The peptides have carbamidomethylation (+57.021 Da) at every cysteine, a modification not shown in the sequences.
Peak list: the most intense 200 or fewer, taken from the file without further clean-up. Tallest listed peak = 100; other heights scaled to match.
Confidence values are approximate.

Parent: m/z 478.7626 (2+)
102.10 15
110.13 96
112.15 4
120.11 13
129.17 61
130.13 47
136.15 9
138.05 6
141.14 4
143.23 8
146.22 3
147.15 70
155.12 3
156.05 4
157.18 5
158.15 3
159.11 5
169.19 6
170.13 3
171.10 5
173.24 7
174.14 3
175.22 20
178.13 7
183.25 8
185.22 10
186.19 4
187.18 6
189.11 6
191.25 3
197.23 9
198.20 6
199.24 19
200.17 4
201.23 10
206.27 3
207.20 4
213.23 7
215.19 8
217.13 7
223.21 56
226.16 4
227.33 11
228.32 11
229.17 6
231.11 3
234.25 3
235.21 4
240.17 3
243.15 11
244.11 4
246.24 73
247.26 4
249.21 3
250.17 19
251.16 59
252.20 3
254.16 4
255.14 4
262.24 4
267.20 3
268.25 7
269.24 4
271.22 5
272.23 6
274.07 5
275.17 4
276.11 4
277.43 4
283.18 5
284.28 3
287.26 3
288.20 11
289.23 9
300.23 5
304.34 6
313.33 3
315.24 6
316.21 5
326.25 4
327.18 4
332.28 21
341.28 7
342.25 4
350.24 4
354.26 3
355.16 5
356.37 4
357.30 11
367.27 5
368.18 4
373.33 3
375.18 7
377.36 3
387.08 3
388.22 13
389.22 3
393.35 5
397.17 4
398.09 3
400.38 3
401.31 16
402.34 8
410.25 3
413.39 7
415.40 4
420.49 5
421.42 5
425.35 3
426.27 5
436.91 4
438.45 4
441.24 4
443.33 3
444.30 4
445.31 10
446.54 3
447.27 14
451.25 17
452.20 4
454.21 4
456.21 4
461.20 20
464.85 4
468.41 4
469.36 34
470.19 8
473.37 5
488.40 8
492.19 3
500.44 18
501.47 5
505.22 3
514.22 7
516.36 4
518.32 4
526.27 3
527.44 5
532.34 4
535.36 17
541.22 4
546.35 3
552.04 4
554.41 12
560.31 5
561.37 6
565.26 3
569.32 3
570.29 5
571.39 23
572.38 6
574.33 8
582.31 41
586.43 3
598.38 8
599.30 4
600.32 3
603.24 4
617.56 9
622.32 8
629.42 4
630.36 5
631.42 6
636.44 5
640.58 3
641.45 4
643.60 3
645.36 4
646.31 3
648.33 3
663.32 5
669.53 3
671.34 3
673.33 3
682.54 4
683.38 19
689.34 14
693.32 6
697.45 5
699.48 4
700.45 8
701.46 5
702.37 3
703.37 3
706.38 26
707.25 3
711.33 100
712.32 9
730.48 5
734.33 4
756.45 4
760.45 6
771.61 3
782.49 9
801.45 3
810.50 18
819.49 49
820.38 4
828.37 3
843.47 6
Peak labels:
- 711.33: b5
- 246.24: y2
- 147.15: y1
- 129.17: y1-H2O
- 251.16: b2
- 223.21: a2
- 819.49: y6
- 582.31: b4
- 469.36: b3
- 706.38: y5
- 683.38: a5
- 810.50: b6
- 451.25: b3-H2O
- 689.34: y5-NH3
- 712.32: b5 iso1
- 488.40: y4
- 470.19: b3 iso1
- 820.38: y6 iso1
- 441.24: a3
- 452.20: b3-H2O iso1
- 707.25: y5 iso1
Candidate: HLW(diox)LEVK (good)
Modifications: dioxidation on W3 | Calculated monoisotopic mass: 955.5127 Da | Bond coverage: 6 of 6 | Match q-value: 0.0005 | Observed mass: 955.511 Da | Residues the ladder does not order: none

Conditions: Sample conditions: organism: Salmonella enterica serovar Typhimurium; material: cells; medium: M9CA medium with glucose. The peptides result from digestion with trypsin. Data were collected on Orbitrap Fusion Lumos. MS2 resolution: low (0.5 m/z tolerance).